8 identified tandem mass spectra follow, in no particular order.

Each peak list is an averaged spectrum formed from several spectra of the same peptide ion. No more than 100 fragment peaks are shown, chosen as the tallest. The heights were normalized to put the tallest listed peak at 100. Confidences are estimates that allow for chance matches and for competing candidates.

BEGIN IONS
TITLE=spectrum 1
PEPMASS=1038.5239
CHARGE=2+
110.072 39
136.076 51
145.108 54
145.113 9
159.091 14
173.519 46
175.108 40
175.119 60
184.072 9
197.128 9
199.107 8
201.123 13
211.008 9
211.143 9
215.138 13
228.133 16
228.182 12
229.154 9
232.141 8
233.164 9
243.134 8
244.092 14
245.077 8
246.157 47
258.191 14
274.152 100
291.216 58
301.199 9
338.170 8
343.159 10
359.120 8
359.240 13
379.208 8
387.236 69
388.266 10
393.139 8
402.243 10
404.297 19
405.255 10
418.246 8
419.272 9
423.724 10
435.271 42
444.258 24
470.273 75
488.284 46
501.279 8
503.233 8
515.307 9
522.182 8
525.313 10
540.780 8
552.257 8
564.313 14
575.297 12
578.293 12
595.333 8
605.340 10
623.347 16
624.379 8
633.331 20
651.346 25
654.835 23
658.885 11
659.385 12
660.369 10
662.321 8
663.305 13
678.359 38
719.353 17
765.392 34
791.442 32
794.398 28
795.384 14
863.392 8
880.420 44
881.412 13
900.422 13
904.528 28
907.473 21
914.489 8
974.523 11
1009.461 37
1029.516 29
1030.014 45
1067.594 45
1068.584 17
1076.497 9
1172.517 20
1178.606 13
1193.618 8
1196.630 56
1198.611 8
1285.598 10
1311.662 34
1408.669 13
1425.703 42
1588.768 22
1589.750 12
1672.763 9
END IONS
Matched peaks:
mz,ion
175.12,y1
435.27,y3
564.31,y4
678.36,y5
791.44,y6
904.53,y7
1067.59,y8
1196.63,y9
1311.66,y10
1425.70,y11
1588.77,y12
274.15,b1
387.24,b2
488.28,b3
651.35,b4
765.39,b5
880.42,b6
1009.46,b7
1172.52,b8
1285.60,b9
418.25,y3-NH3
444.26,y7-NH3++
1408.67,y11-NH3
470.27,b3-H2O
633.33,b4-H2O
863.39,b6-NH3
246.16,a1
359.24,a2
623.35,a4
1029.52,p-H2O++
1030.01,p-NH3++
197.13,int. LT-H2O
215.14,int. LT
228.13,int. IN
244.09,int. NE
245.08,int. DE
359.12,int. NDE
393.14,int. YND
522.18,int. YNDE
136.08,Imm-Y
145.11,whole tag
881.41,b6 isotope
1068.58,y8 isotope
1589.75,y12 isotope
Putative peptide: (+144.10)-ELTYNDEYIINEFIR
Match probability: 99%
Other possibilities: none in contention

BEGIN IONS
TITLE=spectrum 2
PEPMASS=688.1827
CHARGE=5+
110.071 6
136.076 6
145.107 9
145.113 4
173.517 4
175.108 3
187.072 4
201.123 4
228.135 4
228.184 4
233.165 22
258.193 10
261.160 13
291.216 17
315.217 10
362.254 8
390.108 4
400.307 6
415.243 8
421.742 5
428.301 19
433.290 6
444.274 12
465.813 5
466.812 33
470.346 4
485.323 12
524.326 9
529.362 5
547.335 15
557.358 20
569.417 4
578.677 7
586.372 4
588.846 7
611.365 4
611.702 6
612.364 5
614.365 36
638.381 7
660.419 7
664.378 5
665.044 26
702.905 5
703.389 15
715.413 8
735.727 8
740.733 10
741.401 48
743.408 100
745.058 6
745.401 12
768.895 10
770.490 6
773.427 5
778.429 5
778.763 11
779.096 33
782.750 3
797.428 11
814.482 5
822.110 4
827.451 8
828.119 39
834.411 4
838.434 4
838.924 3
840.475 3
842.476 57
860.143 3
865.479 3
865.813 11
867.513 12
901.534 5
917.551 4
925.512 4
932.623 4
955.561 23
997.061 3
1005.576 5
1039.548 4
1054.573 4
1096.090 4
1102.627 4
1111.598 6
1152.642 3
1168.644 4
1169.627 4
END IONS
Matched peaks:
mz,ion
291.22,y1
362.25,y2
433.29,y3
547.34,y4
660.42,y5
932.62,y6
466.81,y6++
524.33,y7++
588.85,y8++
638.38,y9++
702.91,y10++
867.51,y12++
578.68,y12+++
611.70,y13+++
997.06,y14++
665.04,y14+++
1054.57,y15++
703.39,y15+++
1111.60,y16++
741.40,y16+++
779.10,y17+++
828.12,y18+++
865.81,y19+++
315.22,b2
428.30,b3
485.32,b4
614.37,b5
743.41,b6
842.48,b7
955.56,b8
1102.63,b9
400.31,a3
586.37,a5
715.41,a6
814.48,a7
187.07,int. GE
228.14,int. LN
233.17,int. LF-CO
261.16,int. LF
390.11,int. NDC(+57.02)
145.11,whole tag
Putative peptide: (+144.10)-GLLGEEVLFLNDC(+57.02)VGK(+144.10)EVEDK(+144.10)INAAK(+144.10)
Match probability: 99%
Other possibilities: none in contention

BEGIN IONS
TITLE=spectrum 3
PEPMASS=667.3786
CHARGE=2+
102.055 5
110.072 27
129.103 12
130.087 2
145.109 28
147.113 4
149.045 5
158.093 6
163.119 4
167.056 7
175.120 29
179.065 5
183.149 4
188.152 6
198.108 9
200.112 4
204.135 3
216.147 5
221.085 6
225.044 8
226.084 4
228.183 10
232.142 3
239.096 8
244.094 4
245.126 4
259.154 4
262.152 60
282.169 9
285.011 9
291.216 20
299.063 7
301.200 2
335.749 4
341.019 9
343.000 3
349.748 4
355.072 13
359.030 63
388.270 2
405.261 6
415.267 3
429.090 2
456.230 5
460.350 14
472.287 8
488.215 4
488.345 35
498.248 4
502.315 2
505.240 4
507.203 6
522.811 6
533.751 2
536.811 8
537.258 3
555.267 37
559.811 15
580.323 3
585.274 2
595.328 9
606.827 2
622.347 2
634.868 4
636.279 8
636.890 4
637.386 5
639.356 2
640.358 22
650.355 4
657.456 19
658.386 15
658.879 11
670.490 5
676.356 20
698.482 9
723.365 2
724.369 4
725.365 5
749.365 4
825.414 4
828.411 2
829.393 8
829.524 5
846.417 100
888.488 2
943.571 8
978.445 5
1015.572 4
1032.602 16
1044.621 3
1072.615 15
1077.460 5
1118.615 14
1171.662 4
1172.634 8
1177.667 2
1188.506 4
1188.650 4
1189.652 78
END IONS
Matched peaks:
mz,ion
175.12,y1
262.15,y2
505.24,y4
636.28,y5
749.37,y6
846.42,y7
1118.62,y8
559.81,y8++
216.15,b1
488.35,b2
698.48,b4
349.75,b4++
829.52,b5
415.27,b5++
943.57,b6
472.29,b6++
1072.62,b7
536.81,b7++
580.32,b8++
158.09,y1-NH3
245.13,y2-NH3
488.22,y4-NH3
828.41,y7-H2O
829.39,y7-NH3
188.15,a1
460.35,a2
670.49,a4
1044.62,a7
456.23,int. PIMN
585.27,int. PIMNE
102.06,Imm-E
145.11,whole tag
Putative peptide: (+144.10)-AK(+144.10)PIMNESR
Match probability: 99%
Other possibilities: none in contention

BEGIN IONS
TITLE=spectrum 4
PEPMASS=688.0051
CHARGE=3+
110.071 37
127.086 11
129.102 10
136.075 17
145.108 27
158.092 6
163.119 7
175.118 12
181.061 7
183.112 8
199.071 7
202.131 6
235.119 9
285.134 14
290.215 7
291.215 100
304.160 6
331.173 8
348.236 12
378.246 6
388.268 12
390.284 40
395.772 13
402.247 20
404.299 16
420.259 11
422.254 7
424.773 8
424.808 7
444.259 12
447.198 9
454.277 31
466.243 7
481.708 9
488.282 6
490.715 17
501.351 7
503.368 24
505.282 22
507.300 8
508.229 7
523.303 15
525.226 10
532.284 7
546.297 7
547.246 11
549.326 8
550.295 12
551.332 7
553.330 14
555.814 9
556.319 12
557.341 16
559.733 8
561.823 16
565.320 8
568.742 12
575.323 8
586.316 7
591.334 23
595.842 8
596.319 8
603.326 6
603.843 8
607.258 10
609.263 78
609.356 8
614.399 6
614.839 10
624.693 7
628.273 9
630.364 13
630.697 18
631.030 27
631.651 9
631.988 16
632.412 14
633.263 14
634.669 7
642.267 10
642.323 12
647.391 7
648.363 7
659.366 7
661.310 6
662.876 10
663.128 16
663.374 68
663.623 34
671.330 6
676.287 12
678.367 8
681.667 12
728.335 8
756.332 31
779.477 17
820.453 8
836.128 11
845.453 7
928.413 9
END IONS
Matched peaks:
mz,ion
291.22,y1
390.28,y2
503.37,y3
632.41,y4
779.48,y5
331.17,b2
609.26,b4
756.33,b5
447.20,b6++
490.72,b7++
642.27,b10++
614.40,y4-H2O
481.71,b7-H2O++
525.23,b8-H2O++
568.74,b9-H2O++
633.26,b10-H2O++
466.24,a3
728.34,a5
110.07,Imm-H
136.08,Imm-Y
145.11,whole tag
Putative peptide: (+144.10)-EGYDFHSSSEFEIVK(+144.10)
Match probability: 99%
Other possibilities: none in contention

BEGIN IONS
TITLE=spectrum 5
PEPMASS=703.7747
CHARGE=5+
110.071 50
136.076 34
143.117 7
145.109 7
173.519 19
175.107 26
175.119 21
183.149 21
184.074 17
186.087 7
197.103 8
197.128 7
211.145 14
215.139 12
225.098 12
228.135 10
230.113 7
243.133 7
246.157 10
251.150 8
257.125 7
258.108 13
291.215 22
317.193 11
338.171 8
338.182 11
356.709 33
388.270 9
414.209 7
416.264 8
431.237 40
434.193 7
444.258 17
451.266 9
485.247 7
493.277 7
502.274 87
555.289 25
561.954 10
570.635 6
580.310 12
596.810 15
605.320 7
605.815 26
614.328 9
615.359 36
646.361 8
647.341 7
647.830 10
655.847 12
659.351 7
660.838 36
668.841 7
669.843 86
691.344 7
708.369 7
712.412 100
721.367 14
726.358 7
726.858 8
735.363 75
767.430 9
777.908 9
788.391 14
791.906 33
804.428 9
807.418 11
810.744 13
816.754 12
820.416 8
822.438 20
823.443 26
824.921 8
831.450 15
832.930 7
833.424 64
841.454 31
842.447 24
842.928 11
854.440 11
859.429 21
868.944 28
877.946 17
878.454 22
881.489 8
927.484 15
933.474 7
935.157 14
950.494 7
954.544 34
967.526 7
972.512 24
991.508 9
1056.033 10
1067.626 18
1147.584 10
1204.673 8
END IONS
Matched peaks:
mz,ion
175.12,y1
246.16,y2
317.19,y3
431.24,y4
502.27,y5
615.36,y6
712.41,y7
356.71,y7++
841.45,y8
954.54,y9
1067.63,y10
1204.67,y11
646.36,y12++
767.43,y14++
831.45,y15++
444.26,b3
659.35,b5
788.39,b6
859.43,b7
972.51,b8
555.29,b9++
605.82,b10++
669.84,b11++
735.36,b12++
791.91,b13++
877.95,b15++
927.48,b16++
991.51,b17++
1056.03,b18++
816.75,b21+++
854.44,b22+++
935.16,b24+++
414.21,y4-NH3
485.25,y5-NH3
823.44,y8-H2O
596.81,b10-H2O++
660.84,b11-H2O++
726.36,b12-H2O++
833.42,b14-H2O++
868.94,b15-H2O++
1147.58,b20-NH3++
416.26,a3
183.15,int. PL-CO
186.09,int. AN
197.10,int. SH-CO
197.13,int. LT-H2O
211.15,int. PL
215.14,int. LT
225.10,int. SH
228.14,int. VQ
230.11,int. TQ
243.13,int. EI
251.15,int. LH
257.13,int. ANA
258.11,int. QE
338.18,int. ISH
451.27,int. ISHL
493.28,int. HLIE
110.07,Imm-H
145.11,whole tag
726.86,b12-H2O++ isotope
842.45,y8 isotope
878.45,b15++ isotope
Putative peptide: (+144.10)-EGISQEALHTQMLTAVQEISHLIEPLANAAR
Match probability: 99%
Other possibilities: none in contention

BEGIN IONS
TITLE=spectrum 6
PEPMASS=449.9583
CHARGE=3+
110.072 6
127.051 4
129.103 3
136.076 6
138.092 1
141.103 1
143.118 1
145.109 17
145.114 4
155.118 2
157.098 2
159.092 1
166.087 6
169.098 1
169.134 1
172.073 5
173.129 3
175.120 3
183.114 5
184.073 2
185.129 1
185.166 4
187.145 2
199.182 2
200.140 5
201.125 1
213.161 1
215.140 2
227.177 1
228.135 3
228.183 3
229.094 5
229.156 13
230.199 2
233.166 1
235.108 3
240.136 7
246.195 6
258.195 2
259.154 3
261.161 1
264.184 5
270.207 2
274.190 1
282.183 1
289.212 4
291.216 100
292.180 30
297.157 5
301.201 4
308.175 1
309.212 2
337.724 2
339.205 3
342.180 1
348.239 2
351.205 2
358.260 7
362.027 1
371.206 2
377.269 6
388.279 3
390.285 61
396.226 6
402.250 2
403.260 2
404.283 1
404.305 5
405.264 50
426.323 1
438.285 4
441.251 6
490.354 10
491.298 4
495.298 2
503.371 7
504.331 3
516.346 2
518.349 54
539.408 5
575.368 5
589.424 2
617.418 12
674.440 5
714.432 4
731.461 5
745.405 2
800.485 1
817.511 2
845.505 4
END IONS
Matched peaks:
mz,ion
291.22,y1
390.29,y2
503.37,y3
309.21,y4++
337.72,y5++
292.18,b1
405.26,b2
518.35,b3
617.42,b4
674.44,b5
731.46,b6
845.51,b7
274.19,y1-NH3
714.43,y6-NH3
264.18,a1
377.27,a2
490.35,a3
589.42,a4
817.51,a7
129.10,int. VG-CO
157.10,int. VG
172.07,int. GN
185.17,int. LV-CO
199.18,int. IL-CO
200.14,int. NL-CO
213.16,int. LV
227.18,int. IL
228.14,int. NL
229.09,int. GGN
342.18,int. GGNL
145.11,whole tag
Putative peptide: (+144.10)-FILVGGNLVK(+144.10)
Match probability: 99%
Other possibilities: none in contention

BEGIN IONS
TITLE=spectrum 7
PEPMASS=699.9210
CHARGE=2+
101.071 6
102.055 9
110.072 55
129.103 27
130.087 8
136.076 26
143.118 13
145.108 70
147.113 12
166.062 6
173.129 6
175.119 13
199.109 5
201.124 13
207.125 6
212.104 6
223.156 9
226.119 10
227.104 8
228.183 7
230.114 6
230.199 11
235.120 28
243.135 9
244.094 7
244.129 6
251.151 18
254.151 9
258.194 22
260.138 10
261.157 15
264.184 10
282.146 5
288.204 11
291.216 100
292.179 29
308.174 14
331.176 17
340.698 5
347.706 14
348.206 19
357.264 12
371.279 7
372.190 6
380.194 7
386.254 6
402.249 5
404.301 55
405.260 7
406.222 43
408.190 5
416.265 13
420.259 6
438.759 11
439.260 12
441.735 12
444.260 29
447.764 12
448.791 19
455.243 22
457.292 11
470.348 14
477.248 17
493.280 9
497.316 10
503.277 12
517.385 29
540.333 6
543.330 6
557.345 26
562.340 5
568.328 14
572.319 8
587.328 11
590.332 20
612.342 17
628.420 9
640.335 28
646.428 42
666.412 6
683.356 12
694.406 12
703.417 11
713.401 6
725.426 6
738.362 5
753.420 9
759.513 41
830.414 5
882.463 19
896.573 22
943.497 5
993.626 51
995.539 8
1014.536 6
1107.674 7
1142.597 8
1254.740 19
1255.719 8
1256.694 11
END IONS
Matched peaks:
mz,ion
291.22,y1
404.30,y2
517.39,y3
646.43,y4
759.51,y5
896.57,y6
448.79,y6++
993.63,y7
497.32,y7++
1107.67,y8
292.18,b1
406.22,b2
503.28,b3
640.34,b4
753.42,b5
882.46,b6
441.74,b6++
995.54,b7
628.42,y4-H2O
264.18,a1
612.34,a4
725.43,a5
348.21,int. PHL
380.19,int. HLE
477.25,int. PHLE
493.28,int. HLEI
590.33,int. PHLEI
703.42,int. PHLEII
102.06,Imm-E
110.07,Imm-H
145.11,whole tag
Putative peptide: (+144.10)-FNPHLEIIK(+144.10)
Match probability: 99%
Other possibilities: none in contention

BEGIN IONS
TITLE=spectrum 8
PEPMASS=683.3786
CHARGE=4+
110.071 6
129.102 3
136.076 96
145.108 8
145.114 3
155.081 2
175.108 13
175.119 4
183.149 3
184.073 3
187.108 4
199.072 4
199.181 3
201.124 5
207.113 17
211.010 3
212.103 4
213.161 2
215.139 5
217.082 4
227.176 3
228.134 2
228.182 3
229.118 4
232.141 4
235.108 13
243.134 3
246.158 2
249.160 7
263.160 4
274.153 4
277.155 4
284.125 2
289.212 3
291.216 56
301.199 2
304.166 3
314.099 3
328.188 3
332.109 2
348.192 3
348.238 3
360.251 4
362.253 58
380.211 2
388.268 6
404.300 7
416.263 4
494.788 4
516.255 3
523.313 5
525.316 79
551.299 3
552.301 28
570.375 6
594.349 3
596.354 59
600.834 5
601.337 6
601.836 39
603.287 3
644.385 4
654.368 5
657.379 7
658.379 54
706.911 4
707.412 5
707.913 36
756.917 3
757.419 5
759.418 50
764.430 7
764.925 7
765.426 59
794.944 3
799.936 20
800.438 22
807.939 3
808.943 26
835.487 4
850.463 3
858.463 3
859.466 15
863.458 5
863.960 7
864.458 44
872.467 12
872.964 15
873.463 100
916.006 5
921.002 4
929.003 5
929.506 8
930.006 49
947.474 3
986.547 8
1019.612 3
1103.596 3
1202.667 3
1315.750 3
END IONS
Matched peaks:
mz,ion
291.22,y1
362.25,y2
525.32,y3
263.16,y3++
596.35,y4
759.42,y5
380.21,y5++
601.34,y9++
764.93,y12++
274.15,b1
516.26,b3
603.29,b4
494.79,b6++
1103.60,b7
552.30,b7++
1202.67,b8
601.84,b8++
1315.75,b9
658.38,b9++
707.91,b10++
765.43,b11++
808.94,b12++
873.46,b13++
930.01,b14++
986.55,b15++
863.46,y14-NH3++
756.92,b11-NH3++
799.94,b12-H2O++
864.46,b13-H2O++
921.00,b14-H2O++
246.16,a1
199.07,int. SE-H2O
199.18,int. LL-CO
201.12,int. SL
207.11,int. YA-CO
213.16,int. VL
215.14,int. EL-CO
217.08,int. SE
227.18,int. LL
235.11,int. YA
243.13,int. EL
249.16,int. LY-CO
277.16,int. LY
314.10,int. DSE-H2O
328.19,int. DVL
332.11,int. DSE
348.19,int. LYA
136.08,Imm-Y
145.11,whole tag
757.42,b11-NH3++ isotope
800.44,b12-H2O++ isotope
863.96,y14-NH3++ isotope
Putative peptide: (+144.10)-EQNSLK(+144.10)DVLVDSELLYAYAK(+144.10)
Match probability: 99%
Other possibilities: none in contention

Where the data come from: The sample was taken from Plasmodium falciparum. Frag. method: HCD.